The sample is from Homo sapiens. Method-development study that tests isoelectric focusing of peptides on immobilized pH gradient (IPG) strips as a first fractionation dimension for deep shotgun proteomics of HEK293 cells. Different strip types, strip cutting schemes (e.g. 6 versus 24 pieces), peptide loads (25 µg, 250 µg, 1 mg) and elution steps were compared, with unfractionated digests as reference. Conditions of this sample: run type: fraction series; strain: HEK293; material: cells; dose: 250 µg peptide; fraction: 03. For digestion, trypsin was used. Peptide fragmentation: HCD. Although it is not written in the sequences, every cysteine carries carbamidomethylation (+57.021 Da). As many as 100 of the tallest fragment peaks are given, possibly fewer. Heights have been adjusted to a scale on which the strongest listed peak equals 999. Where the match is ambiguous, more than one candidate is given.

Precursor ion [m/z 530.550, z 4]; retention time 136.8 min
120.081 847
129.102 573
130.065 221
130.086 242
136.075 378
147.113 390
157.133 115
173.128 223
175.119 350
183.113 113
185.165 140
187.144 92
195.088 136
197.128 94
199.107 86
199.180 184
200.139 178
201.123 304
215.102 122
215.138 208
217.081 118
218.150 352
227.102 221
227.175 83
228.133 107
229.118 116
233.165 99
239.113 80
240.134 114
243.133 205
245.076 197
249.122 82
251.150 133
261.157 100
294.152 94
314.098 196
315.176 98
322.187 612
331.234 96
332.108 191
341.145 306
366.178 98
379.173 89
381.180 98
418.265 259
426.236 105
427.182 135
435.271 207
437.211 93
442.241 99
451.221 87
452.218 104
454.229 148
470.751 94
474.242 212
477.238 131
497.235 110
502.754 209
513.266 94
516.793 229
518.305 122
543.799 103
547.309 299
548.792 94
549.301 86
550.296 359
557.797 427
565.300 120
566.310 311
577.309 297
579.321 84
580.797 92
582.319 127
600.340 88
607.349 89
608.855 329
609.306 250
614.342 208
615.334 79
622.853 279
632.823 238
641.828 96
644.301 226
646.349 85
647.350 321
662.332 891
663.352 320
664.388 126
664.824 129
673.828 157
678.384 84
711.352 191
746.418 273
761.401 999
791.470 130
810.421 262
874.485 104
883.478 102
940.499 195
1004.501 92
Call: IAHLDLKPENILVDESLAK selected as M+1
Probability: 90%
Mods: none; Intensity explained: 42%; Bond coverage: 13 of 18; From protein: Triple functional domain protein (TRIO, O75962); Residues: 2911-2929; Organism: Homo sapiens; Residues the ladder does not order: I1-H3, L6-K7, P8-N10
Marked peaks: 129.102 y1-H2O+, 130.086 y1-NH3+, 147.113 y1+, 157.133 a2+, 200.139 y2-H2O+, 201.123 y2-NH3+, 218.150 y2+, 314.098 DES-H2O internal, 322.187 b3+, 331.234 y3+, 332.108 DES internal, 341.145 PEN internal, 366.178 HLD internal, 418.265 y4+, 435.271 b4+, 437.211 AHLD internal, 454.229 PENI internal, 547.309 y5+, 550.296 b5+, 557.797 b10-NH3++, 566.310 b10++, 614.342 b11-NH3++, 622.853 b11++, 662.332 y6+, 761.401 y7+, 791.470 b7+, 874.485 y8+